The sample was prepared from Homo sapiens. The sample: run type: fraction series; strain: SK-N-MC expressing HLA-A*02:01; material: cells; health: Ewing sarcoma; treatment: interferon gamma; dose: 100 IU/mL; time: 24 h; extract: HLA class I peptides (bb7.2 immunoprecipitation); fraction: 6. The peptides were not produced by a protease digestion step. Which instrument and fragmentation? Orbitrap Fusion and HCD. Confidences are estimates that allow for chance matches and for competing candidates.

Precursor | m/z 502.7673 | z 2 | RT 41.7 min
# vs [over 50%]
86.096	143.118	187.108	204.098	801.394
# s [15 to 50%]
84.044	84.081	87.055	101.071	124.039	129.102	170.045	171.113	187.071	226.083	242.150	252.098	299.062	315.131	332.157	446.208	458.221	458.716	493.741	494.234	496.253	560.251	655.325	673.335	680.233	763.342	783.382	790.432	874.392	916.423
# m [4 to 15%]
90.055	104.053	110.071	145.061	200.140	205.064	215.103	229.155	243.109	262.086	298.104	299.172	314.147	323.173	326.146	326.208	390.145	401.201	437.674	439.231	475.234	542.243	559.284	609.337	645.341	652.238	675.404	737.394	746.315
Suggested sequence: DVDSEAKKL
Certainty: 0.75
Not ruled out: another sequence or form, 0.25
Observed mass: 1003.520 Da
Ions assigned: 675.404 y6, 790.432 y7, 215.103 b2, 187.108 a2, 84.044 E-H2O immonium, 84.081 K-NH3 immonium, 86.096 L/I immonium